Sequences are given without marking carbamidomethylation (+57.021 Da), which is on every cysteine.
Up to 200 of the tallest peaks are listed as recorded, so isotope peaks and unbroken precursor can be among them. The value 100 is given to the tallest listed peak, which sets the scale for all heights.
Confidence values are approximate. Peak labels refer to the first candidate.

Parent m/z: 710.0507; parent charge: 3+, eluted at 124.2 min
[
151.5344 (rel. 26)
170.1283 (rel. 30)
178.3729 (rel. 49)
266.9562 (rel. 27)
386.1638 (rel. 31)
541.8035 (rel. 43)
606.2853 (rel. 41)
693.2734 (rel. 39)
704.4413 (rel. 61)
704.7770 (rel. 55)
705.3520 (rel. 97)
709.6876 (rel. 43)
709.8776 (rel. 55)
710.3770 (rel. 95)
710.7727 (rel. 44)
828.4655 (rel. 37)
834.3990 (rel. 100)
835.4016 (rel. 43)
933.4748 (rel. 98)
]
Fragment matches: 606.2853 is y5, 705.3520 is y6 +V, 834.3990 is y7 +E, 933.4748 is y8 +V, 835.4016 is y7 13C
Suggested sequence: VPLLQQFQQLVEVQESSR
Confidence: 60%
Also possible: something unlisted 40%
Precursor neutral mass: 2127.130 Da

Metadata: The sample was sourced from Arabidopsis thaliana. Purified TPLATE complex crosslinked with DSSO in solution, reduced, alkylated, Trypsin/LysC digested; nanoLC on 50 cm μPAC C18 column, Orbitrap Fusion Lumos data-dependent acquisition with stepped HCD. Protein cleavage by trypsin.